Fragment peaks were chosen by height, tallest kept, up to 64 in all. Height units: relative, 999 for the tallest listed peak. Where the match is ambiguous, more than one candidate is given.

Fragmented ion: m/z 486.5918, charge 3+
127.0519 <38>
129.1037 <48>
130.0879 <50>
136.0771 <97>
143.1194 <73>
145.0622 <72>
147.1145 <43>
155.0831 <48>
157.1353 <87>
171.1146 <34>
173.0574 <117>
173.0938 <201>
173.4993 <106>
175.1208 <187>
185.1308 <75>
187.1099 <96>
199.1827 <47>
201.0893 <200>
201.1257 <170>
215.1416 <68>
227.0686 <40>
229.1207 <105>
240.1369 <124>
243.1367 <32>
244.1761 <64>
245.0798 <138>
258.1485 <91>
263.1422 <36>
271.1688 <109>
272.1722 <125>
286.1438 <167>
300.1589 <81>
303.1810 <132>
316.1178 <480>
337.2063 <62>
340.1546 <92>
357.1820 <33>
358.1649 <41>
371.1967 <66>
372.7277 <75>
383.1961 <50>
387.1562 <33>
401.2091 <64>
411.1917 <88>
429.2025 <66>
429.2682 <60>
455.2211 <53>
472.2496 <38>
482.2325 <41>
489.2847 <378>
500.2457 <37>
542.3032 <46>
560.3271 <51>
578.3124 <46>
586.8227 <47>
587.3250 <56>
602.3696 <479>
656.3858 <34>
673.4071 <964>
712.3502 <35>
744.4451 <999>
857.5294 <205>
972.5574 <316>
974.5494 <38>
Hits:
1. DGLAEDLAALK[Carboxymethyl]QR: more likely than not, 75%
Measured neutral mass: 1456.754 Da
Peak assignments: 175.12 = y1, 303.18 = y2, 489.28 = y3, 602.37 = y4, 673.41 = y5, 337.21 = y5 2+, 744.45 = y6, 372.73 = y6 2+, 857.53 = y7, 429.27 = y7 2+, 972.56 = y8, 586.82 = y10 2+, 173.06 = b2, 286.14 = b3, 357.18 = b4, 656.39 = y5-NH3, 542.30 = y9-H2O 2+, 578.31 = y10-NH3 2+, 145.06 = a2, 258.15 = a3, 143.12 = int GL-CO, 157.14 = int LA-CO, 171.11 = int GL, 173.09 = int AE-CO, 185.13 = int LA, 201.09 = int AE, 201.13 = int DL-CO, 227.07 = int ED-H2O, 229.12 = int DL, 245.08 = int ED, 300.16 = int DLA, 316.12 = int AED, 340.15 = int EDL-H2O, 358.16 = int EDL, 371.20 = int GLAE, 429.20 = int LAED, 587.33 = y10 2+ isotope

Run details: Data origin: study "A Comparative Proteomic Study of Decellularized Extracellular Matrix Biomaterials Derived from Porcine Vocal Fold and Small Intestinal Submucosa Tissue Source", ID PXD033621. organism=Sus scrofa. The sample: material: small intestinal submucosa; treatment: decellularized (commercial). Protease for the digest: trypsin. For these measurements the instrument was Orbitrap Fusion.